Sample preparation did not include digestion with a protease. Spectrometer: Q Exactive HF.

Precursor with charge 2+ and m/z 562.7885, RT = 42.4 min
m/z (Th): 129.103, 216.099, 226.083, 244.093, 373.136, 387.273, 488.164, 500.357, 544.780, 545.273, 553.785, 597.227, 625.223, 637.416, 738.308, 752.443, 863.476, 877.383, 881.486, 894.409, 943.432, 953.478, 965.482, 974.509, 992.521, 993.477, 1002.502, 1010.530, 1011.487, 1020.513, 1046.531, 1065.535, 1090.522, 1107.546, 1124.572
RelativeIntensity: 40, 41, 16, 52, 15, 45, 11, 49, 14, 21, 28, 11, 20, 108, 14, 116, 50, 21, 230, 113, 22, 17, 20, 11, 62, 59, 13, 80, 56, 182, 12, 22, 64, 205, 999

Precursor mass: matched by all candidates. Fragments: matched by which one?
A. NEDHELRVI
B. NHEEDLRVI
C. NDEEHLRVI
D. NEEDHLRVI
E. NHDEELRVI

D.

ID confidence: confident, 99%
Peaks accounted for: {"a2": 216.099, "b2-H2O": 226.083, "b2": 244.093, "b3": 373.136, "y3": 387.273, "b4": 488.164, "y4": 500.357, "p-H2O(2+)": 553.785, "a5": 597.227, "b5": 625.223, "y5": 637.416, "b6": 738.308, "y6": 752.443, "y7-H2O": 863.476, "b7-NH3": 877.383, "y7": 881.486, "b7": 894.409, "a8": 965.482, "y8-H2O": 992.521, "b8": 993.477, "y8": 1010.530, "p": 1124.572}